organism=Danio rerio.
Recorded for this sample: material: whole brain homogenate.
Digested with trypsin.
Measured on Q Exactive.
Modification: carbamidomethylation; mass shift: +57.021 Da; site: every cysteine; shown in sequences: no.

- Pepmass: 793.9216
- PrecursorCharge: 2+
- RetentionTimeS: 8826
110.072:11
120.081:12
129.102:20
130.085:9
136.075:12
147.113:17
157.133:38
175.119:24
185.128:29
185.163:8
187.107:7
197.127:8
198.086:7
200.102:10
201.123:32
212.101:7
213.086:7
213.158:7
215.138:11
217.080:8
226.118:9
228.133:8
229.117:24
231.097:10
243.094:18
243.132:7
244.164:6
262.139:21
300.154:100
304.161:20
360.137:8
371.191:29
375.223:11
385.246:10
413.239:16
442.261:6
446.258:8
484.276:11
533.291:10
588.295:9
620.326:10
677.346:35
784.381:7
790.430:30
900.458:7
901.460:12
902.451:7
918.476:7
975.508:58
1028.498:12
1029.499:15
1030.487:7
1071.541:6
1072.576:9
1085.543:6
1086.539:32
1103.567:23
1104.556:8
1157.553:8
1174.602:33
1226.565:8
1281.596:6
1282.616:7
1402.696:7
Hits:
#1 AIDLAQGQLGSSAIDK | secure
Mods: none | Formula: C67H115N19O25 | Mass error: -1.6 ppm | From protein: Glutamine--tRNA ligase (qars1, A0AB13AB14) | Protein positions: 34-49 | Precursor neutral mass: 1585.829 Da | Stretches of unproven order: A1-I2, G7-Q8
Annotated peaks: 147.11 [y1] | 262.14 [y2] | 375.22 [y3] | 446.26 [y4] | 533.29 [y5] | 620.33 [y6] | 677.35 [y7] | 790.43 [y8] | 975.51 [y10] | 1103.57 [y11] | 1174.60 [y12] | 185.13 [b2] | 300.15 [b3] | 413.24 [b4] | 484.28 [b5] | 129.10 [y1-18] | 130.09 [y1-17] | 901.46 [y9-17] | 1086.54 [y11-17] | 157.13 [a2] | 385.25 [a4] | 200.10 [int(AQ)] | 201.12 [int(ID-28)] | 229.12 [int(ID)]